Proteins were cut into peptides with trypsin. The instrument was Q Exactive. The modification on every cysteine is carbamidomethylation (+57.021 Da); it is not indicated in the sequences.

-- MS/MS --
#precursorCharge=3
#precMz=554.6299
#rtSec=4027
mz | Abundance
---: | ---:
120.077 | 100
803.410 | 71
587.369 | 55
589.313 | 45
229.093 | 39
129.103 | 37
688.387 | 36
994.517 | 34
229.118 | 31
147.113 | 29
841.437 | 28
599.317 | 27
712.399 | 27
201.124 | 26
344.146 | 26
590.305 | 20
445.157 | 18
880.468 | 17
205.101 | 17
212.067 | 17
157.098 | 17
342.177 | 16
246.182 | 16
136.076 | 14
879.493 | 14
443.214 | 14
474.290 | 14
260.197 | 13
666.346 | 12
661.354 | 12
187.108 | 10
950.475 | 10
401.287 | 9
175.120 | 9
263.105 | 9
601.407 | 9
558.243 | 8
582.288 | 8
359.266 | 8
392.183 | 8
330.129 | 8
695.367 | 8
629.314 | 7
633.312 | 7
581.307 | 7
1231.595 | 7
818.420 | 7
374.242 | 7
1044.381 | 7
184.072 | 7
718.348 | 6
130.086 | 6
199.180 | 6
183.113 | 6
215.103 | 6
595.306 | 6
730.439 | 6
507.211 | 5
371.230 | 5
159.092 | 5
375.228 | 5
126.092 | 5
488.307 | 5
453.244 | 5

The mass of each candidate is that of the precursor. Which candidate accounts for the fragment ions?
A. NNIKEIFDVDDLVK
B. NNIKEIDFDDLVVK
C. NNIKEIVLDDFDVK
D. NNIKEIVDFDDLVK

(A)

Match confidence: very high, 99%
Peak labels:
mz,ion
803.410,y7
589.313,y5
229.093,b2
129.103,y1-H2O
688.387,y6
147.113,y1
599.317,b5
712.399,b6
344.146,int DDL
445.157,int DVDD
212.067,b2-NH3
342.177,b3
246.182,y2
443.214,int VDDL
474.290,y4
950.475,y8
582.288,b5-NH3
359.266,y3
330.129,int DVD
695.367,b6-NH3
581.307,b5-H2O
130.086,y1-NH3
371.230,int IKE
453.244,b4-NH3